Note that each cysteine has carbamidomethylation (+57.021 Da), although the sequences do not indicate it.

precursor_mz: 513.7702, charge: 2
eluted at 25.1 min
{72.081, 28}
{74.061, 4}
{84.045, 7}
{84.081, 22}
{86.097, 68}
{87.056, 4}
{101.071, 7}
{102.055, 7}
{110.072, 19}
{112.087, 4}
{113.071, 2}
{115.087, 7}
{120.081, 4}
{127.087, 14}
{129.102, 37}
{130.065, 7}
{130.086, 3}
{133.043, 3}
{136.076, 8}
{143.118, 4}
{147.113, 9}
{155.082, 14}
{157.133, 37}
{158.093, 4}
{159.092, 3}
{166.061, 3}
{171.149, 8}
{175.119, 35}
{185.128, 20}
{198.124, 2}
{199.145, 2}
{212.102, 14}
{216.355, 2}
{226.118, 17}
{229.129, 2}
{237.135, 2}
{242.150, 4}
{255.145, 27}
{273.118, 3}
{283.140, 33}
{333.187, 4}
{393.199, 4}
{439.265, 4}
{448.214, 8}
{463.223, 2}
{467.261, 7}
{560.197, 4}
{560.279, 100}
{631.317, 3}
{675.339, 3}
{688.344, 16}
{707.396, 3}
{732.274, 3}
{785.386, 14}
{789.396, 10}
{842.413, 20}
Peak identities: [(175.119, "y1 +R"), (463.223, "y5"), (560.279, "y6 +P"), (631.317, "y7 +A"), (688.344, "y8 +G"), (785.386, "y9 +P"), (393.199, "y9^2"), (842.413, "y10 +G"), (185.128, "b2 +AL"), (242.150, "b3 +G"), (467.261, "b6 +PGA"), (158.093, "y1-NH3"), (157.133, "a2"), (439.265, "a6"), (127.087, "GP-CO internal"), (155.082, "GP internal"), (212.102, "GPG internal"), (226.118, "PGA internal"), (283.140, "GPGA internal"), (86.097, "immonium L/I"), (112.087, "immonium R-NH3")]
Putative IDs: {"ALGPGAPGGSSR": "99%"}
Mods: none | Molecular formula: C42H71N15O15 | Calculated monoisotopic mass: 1025.5254 Da | Precursor error: +0.4 ppm | Cleavages seen: 7 of 11 | Residues the ladder does not order: A1-L2, G8-S11

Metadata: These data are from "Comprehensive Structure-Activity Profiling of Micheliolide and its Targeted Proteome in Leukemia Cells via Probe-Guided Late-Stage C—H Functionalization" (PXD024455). Species: Homo sapiens. The sample: strain: M9-ENL1; material: cell lysate; extract: neutravidin pull-down with biotinylated micheliolide probe. The peptides come from proteins digested with trypsin. Measured on Q Exactive Plus (HCD).